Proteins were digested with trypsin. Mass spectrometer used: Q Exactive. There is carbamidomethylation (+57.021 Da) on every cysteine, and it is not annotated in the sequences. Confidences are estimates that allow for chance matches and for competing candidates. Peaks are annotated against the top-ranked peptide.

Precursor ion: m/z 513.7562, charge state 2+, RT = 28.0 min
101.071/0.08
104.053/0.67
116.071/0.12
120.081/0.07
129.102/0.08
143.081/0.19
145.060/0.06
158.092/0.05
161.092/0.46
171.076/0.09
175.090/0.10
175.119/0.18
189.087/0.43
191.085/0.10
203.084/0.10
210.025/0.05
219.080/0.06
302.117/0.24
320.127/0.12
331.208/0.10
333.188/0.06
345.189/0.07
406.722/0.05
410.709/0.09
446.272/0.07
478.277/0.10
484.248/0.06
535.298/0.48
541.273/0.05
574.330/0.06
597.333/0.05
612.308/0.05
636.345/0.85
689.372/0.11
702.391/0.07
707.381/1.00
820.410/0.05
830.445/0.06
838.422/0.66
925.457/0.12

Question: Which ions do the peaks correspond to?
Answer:
m/z 104.053: M immonium
m/z 120.081: F immonium
m/z 158.092: y1-NH3
m/z 161.092: a2
m/z 171.076: b2-H2O
m/z 175.090: internal MA-CO
m/z 175.119: y1
m/z 189.087: b2
m/z 191.085: internal SM-CO
m/z 203.084: internal MA
m/z 219.080: internal SM
m/z 302.117: b3-H2O
m/z 320.127: b3
m/z 331.208: y3
m/z 345.189: y7-H2O^2
m/z 410.709: y8-H2O^2
m/z 478.277: y4
m/z 535.298: y5
m/z 636.345: y6
m/z 689.372: y7-H2O
m/z 707.381: y7
m/z 820.410: y8-H2O
m/z 838.422: y8
m/z 925.457: y9

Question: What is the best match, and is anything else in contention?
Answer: TSMATGFGVR (99%)
Another precursor seems to contribute: VQQQIIQQQLSAR/3 at m/z 513.96, with y3 333.188, y4 446.272, b4 484.248, y5 574.330, b5 597.333, y6 702.391, y7 830.445